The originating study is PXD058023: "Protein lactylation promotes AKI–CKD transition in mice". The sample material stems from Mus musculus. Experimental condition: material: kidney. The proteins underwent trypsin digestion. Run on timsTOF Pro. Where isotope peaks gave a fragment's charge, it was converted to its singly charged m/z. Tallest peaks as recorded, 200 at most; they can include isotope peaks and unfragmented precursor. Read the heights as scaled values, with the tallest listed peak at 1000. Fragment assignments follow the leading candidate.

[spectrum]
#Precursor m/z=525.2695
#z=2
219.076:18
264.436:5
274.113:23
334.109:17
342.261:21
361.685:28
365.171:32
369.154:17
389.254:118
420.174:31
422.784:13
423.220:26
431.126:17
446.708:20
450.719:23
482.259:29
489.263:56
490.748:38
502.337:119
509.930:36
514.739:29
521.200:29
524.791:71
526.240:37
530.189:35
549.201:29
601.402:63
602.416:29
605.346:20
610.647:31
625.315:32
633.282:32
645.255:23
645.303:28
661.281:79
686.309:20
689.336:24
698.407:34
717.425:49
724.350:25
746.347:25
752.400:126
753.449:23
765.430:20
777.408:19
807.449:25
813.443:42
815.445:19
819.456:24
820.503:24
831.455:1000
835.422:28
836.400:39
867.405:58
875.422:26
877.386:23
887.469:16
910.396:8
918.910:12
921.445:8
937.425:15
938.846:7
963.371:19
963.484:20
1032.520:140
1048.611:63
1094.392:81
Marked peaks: y2 +K[+86.0368]R at 389.254 | y3 +I at 502.337 | y4 +V at 601.402 | y6 +DD at 831.455 | b2 +SM at 219.076 | b3 +D at 334.109 | b6 +DVI at 661.281 | b7 +K[+86.0368] at 875.422 | y5-H2O at 698.407 | y6-H2O at 813.443 | b4-H2O at 431.126 | b5-H2O at 530.189
Call: SMDDVIK[+86.0368]R
Assignment confidence: very likely, 90%
Elemental formula: C43H76N12O16S
Calculated monoisotopic mass: 1048.5223 Da
Share of listed intensity explained: 47%
Cleavages seen: 6 of 7
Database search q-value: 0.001
Order not fixed by the main ion series: S1-M2